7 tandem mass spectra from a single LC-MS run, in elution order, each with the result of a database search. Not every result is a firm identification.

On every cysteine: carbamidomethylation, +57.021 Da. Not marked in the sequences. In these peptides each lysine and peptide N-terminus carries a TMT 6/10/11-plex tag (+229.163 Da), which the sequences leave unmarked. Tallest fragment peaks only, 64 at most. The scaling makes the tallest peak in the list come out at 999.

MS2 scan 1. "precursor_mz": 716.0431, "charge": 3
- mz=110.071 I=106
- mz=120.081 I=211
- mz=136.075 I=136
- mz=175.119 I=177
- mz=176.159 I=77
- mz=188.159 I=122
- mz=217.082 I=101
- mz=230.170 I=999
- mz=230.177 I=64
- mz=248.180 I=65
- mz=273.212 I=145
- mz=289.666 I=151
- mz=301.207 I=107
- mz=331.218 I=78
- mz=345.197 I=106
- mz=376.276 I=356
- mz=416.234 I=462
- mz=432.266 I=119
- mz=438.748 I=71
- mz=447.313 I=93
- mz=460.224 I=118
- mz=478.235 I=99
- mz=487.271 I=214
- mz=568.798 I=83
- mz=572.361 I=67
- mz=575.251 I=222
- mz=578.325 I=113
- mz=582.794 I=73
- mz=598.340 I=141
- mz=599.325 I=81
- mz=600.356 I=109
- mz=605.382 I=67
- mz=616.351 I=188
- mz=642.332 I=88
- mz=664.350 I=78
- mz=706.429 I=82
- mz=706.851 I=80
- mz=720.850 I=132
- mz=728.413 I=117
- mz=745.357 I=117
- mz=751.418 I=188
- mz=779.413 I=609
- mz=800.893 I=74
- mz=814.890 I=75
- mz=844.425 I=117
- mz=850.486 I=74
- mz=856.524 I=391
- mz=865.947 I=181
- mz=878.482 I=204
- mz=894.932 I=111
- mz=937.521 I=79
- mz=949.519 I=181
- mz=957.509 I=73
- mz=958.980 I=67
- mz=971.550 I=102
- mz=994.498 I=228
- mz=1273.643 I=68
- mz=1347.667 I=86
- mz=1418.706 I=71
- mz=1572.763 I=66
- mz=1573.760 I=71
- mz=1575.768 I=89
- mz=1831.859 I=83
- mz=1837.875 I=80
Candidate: ADALQAGASQFETSAAK, carrying a sodium ion in place of a proton (+21.982 Da) at an undetermined site (0.90)
Fragment ions:
- immonium F, 120.081
- whole tag, 230.170
- a1, 273.212
- b1, 301.207
- y1, 376.276
- b2, 416.234
- y2, 447.313
- b3, 487.271
- a4, 572.361
- b4, 600.356
- y4, 605.382
- y5, 706.429
- b5, 728.413
- y15^2, 865.947
- y11, 1347.667
- y12, 1418.706

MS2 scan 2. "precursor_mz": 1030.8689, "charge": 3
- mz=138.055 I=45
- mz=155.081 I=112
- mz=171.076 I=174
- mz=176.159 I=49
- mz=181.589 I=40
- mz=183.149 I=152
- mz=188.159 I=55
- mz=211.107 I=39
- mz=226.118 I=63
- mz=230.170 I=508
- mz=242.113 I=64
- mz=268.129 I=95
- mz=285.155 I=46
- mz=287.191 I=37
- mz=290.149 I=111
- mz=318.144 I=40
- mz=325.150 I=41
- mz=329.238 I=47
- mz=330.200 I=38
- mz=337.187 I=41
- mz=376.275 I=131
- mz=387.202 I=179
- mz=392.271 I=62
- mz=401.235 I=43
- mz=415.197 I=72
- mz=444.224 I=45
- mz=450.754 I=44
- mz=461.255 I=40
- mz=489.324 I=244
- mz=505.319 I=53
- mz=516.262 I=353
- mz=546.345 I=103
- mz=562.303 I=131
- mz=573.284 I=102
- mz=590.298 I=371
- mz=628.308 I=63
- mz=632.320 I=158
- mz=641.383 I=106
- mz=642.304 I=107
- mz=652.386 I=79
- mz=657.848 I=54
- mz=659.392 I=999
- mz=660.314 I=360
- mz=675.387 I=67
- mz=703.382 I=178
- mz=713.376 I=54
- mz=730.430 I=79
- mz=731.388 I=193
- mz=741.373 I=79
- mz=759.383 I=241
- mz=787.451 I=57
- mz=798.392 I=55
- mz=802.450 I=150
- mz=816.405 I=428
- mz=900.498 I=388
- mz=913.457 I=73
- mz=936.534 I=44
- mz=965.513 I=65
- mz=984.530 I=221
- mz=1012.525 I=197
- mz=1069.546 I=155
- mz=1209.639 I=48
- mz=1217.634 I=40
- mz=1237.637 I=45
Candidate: GNDGSVGPVGPAGPIGSAGPP[Oxidation]GFP[Oxidation]GAP[Oxidation]GP[Oxidation]K (0.70); or another sequence or form (0.30)
Fragment ions:
- int GP, 155.081
- int P[Oxidation]G, 171.076
- int PP[Oxidation], 211.107
- int GPA, 226.118
- whole tag, 230.170
- int P[Oxidation]GA, 242.113
- int GPP[Oxidation], 268.129
- b1, 287.191
- int P[Oxidation]GF, 318.144
- int GPP[Oxidation]G, 325.150
- y4^2, 330.200
- y1, 376.275
- b2, 401.235
- int PP[Oxidation]GF, 415.197
- y7^2, 450.754
- y2, 489.324
- b3, 516.262
- y3, 546.345
- b4, 573.284
- a5, 632.320
- y4-H2O, 641.383
- b5-H2O, 642.304
- y11^2, 657.848
- y4, 659.392
- b5, 660.314
- y5, 730.430
- a6, 731.388
- b6-H2O, 741.373
- b6, 759.383
- y6, 787.451
- b7-H2O, 798.392
- b7, 816.405
- y7, 900.498
- b8, 913.457
- a9, 984.530
- b9, 1012.525
- b10, 1069.546
- a12, 1209.639
- y10, 1217.634
- b12, 1237.637

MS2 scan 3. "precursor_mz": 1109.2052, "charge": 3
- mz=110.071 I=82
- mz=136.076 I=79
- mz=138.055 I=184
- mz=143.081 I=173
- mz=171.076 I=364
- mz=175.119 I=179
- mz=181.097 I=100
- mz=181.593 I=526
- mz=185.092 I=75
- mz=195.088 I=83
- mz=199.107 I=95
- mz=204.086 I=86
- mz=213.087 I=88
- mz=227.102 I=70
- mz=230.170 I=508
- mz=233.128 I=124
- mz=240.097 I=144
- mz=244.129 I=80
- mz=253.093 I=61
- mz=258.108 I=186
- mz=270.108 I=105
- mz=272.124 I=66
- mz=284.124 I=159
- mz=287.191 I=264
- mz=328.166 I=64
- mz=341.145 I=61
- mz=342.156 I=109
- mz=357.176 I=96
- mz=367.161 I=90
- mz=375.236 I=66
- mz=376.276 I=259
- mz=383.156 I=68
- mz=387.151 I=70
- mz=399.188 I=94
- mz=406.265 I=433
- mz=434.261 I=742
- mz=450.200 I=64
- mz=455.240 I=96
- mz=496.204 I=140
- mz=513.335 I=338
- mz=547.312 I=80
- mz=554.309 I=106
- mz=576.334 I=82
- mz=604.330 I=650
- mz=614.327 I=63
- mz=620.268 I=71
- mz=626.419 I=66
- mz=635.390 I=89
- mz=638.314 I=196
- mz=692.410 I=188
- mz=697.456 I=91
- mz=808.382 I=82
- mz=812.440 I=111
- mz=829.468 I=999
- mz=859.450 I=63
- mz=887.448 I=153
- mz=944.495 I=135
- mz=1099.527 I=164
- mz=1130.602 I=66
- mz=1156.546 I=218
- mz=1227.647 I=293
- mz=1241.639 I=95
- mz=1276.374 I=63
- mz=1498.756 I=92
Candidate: GFP[Oxidation]GP[Oxidation]P[Oxidation]GPDGLP[Oxidation]GSM[Oxidation]GPP[Oxidation]GTPSVDHGFLVTR (0.55); or GFP[Oxidation]GP[Oxidation]P[Oxidation]GPDGLP[Oxidation]GSMGP[Oxidation]P[Oxidation]GTPSVDHGFLVTR (0.15); or another sequence or form (0.30)
Fragment ions, assuming the first:
- immonium H, 110.071
- int P[Oxidation]G-CO, 143.081
- int P[Oxidation]G, 171.076
- y1, 175.119
- int TP-H2O, 181.097
- int PS, 185.092
- int HG, 195.088
- int TP, 199.107
- int PD, 213.087
- int P[Oxidation]P[Oxidation], 227.102
- whole tag, 230.170
- int P[Oxidation]GS-H2O, 240.097
- int DH, 253.093
- int P[Oxidation]GS, 258.108
- int GPD, 270.108
- int P[Oxidation]GT, 272.124
- int P[Oxidation]GP[Oxidation], 284.124
- b1, 287.191
- int GP[Oxidation]P[Oxidation]G, 341.145
- int HGF, 342.156
- y3, 375.236
- int P[Oxidation]GPD, 383.156
- int DGLP[Oxidation], 399.188
- a2, 406.265
- b2, 434.261
- int HGFL, 455.240
- int P[Oxidation]P[Oxidation]GPD, 496.204
- b3, 547.312
- a4, 576.334
- b4, 604.330
- y11^2, 614.327
- y5, 635.390
- y6, 692.410
- y7-NH3, 812.440
- y7, 829.468
- a7, 859.450
- b7, 887.448
- y8, 944.495
- b9, 1099.527
- y10, 1130.602
- b10, 1156.546
- y11, 1227.647
- y14, 1498.756

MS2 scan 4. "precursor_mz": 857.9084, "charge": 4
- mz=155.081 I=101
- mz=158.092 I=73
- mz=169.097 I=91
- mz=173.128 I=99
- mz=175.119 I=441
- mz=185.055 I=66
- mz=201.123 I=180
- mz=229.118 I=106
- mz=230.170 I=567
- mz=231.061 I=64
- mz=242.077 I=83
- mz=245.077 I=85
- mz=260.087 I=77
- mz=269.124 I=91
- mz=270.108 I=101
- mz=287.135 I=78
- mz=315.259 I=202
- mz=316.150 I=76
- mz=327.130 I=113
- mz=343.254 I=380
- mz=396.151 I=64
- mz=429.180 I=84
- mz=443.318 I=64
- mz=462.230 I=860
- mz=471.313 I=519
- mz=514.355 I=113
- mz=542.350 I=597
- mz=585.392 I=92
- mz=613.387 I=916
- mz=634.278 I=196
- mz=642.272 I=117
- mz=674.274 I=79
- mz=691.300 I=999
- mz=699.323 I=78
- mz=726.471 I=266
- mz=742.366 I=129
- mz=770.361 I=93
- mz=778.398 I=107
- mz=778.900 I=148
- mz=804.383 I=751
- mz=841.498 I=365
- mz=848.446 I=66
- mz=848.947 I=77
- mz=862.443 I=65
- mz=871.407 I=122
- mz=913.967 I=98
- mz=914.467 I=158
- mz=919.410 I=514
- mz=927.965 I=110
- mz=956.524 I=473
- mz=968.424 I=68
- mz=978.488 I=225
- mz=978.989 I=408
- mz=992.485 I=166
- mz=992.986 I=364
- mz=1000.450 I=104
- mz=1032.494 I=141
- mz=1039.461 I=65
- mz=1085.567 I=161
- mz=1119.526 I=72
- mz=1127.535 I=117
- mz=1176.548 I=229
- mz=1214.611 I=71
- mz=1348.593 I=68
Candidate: LQAALDDEEAGGRPAMEPGN[Deamidated]GSLDLGGDSAER (0.90)
Residues whose order the peaks leave open: A10-R13, P14-A15, G19-N20, G27-D28, S29-E31
Fragment ions:
- int PG, 155.081
- y1-NH3, 158.092
- int PA, 169.097
- int SL-CO, 173.128
- y1, 175.119
- int SL, 201.123
- int LD, 229.118
- whole tag, 230.170
- int DD, 231.061
- int N[Deamidated]GS-H2O, 242.077
- int DE, 245.077
- int N[Deamidated]GS, 260.087
- int PGN[Deamidated], 270.108
- y2-NH3, 287.135
- a1, 315.259
- int SLD, 316.150
- int PGN[Deamidated]G, 327.130
- b1, 343.254
- int PAME, 429.180
- a2, 443.318
- y4, 462.230
- b2, 471.313
- a3, 514.355
- b3, 542.350
- a4, 585.392
- b4, 613.387
- y6, 634.278
- y7-NH3, 674.274
- y7, 691.300
- b5, 726.471
- b13^2, 778.398
- b13^2 13C, 778.900
- y8, 804.383
- b6, 841.498
- b15^2, 862.443
- y9, 919.410
- b16^2, 927.965
- b7, 956.524
- b17^2, 992.485
- b17^2 13C, 992.986
- y10, 1032.494
- b8, 1085.567
- y11, 1119.526
- y12, 1176.548
- b9, 1214.611
- y14, 1348.593

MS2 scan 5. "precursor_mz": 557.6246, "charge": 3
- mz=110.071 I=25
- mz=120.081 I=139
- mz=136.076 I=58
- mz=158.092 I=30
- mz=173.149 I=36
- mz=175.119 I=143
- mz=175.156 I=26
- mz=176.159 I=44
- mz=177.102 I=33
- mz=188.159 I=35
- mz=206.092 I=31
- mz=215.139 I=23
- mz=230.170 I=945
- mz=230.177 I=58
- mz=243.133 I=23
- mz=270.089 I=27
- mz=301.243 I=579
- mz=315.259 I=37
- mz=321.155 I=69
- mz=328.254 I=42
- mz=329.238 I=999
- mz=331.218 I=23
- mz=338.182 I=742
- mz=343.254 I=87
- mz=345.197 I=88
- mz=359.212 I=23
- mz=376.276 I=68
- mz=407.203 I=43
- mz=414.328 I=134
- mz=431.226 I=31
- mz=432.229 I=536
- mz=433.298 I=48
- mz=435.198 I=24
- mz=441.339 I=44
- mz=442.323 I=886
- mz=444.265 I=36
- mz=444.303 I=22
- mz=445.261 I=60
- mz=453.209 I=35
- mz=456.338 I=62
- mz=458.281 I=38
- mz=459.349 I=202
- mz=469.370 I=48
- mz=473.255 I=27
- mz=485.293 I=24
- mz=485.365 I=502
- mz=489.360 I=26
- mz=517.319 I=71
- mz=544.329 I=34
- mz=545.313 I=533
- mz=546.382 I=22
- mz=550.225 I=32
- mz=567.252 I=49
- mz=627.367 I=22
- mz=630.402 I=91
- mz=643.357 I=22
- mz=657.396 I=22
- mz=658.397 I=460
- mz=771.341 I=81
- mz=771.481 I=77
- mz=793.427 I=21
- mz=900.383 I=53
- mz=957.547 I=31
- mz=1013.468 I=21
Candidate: SDLLLEGFNN[Deamidated]YR (0.98)
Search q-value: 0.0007 | Residues whose order the peaks leave open: S1-D2
Fragment ions:
- immonium F, 120.081
- immonium Y, 136.076
- y1-NH3, 158.092
- y1, 175.119
- whole tag, 230.170
- y2-NH3, 321.155
- y2, 338.182
- b2, 432.229
- y3-H2O, 435.198
- y3, 453.209
- a3, 517.319
- b3, 545.313
- y4-NH3, 550.225
- y4, 567.252
- a4, 630.402
- b4, 658.397
- y6, 771.341
- b5, 771.481
- y7, 900.383
- b7, 957.547
- y8, 1013.468

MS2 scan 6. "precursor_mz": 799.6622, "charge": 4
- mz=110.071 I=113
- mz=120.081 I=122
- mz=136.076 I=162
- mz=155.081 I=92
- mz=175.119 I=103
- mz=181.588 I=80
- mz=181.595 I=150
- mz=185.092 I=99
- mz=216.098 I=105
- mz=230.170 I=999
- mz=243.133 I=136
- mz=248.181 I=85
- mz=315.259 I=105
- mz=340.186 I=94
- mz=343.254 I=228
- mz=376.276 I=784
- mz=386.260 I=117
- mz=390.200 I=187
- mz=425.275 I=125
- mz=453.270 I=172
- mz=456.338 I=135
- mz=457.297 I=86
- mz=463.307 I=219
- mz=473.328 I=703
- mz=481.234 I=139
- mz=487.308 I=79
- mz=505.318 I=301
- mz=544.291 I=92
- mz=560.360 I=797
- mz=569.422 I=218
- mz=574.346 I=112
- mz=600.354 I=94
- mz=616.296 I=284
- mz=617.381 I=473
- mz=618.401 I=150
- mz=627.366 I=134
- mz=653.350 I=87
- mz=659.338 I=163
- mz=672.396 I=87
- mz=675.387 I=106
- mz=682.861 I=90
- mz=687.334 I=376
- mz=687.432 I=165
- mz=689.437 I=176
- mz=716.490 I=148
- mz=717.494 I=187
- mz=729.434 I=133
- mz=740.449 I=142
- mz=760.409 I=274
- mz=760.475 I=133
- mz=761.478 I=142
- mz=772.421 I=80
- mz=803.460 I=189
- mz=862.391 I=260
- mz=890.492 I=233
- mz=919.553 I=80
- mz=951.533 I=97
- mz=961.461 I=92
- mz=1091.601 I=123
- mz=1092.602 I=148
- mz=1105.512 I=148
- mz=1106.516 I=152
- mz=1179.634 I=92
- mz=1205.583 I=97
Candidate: MDSQGNVSGVLIAGGEN[Deamidated]GNTILYDPSK (0.70); or MDSQGNVSGVLIAGGENGN[Deamidated]TILYDPSK (0.15)
Fragment ions, assuming the first:
- immonium Y, 136.076
- whole tag, 230.170
- y1, 376.276
- y2, 463.307
- y3, 560.360
- y4, 675.387
- b6, 862.391
- y6, 951.533
- b7, 961.461
- b9, 1105.512
- b9 13C, 1106.516

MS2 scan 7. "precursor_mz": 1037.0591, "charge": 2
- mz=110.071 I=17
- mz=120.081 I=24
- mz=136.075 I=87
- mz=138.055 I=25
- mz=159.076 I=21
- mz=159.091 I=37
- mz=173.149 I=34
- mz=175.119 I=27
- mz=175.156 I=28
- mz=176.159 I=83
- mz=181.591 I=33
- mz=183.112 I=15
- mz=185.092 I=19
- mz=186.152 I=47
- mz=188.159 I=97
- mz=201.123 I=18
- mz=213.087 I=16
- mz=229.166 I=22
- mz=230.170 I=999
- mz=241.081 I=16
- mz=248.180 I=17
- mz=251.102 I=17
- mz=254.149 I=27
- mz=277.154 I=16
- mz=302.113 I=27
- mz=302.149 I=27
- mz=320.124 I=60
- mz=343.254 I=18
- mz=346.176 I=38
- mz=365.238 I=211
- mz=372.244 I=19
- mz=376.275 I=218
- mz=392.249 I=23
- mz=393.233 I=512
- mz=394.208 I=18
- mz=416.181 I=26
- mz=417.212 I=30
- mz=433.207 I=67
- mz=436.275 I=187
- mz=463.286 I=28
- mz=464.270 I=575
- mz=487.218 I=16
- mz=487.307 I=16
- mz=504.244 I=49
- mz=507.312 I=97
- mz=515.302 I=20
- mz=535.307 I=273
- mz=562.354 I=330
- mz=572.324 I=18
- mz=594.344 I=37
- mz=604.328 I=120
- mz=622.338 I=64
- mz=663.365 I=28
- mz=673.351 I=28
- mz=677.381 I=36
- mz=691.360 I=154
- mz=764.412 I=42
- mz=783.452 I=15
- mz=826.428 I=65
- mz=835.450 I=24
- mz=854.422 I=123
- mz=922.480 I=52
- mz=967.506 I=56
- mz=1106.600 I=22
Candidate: YAASS[Dehydrated]YLALSASDWK (0.80); or YAAS[Dehydrated]SYLALSASDWK (0.10)
Fragment ions, assuming the first:
- immonium Y, 136.075
- int AS, 159.076
- immonium W, 159.091
- int LS-H2O, 183.112
- int LS, 201.123
- whole tag, 230.170
- int YL, 277.154
- int DW, 302.113
- int SS[Dehydrated]Y, 320.124
- int S[Dehydrated]YL, 346.176
- a1, 365.238
- y1, 376.275
- b1, 393.233
- int S[Dehydrated]YLA, 417.212
- int SS[Dehydrated]YL, 433.207
- a2, 436.275
- b2, 464.270
- a3, 507.312
- b3, 535.307
- y2, 562.354
- a4, 594.344
- b4-H2O, 604.328
- b4, 622.338
- a5, 663.365
- b5-H2O, 673.351
- y3, 677.381
- b5, 691.360
- y4, 764.412
- a6, 826.428
- y5, 835.450
- b6, 854.422
- y6, 922.480
- b7, 967.506
- y8, 1106.600

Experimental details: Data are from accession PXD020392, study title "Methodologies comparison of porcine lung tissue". This sample is of Sus scrofa domesticus origin. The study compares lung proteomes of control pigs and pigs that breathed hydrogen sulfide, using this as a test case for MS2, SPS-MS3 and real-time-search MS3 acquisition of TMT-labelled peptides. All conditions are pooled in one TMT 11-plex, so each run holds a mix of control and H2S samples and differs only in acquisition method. The protease here was trypsin. Instrument = Orbitrap Fusion Lumos; fragmentation = HCD.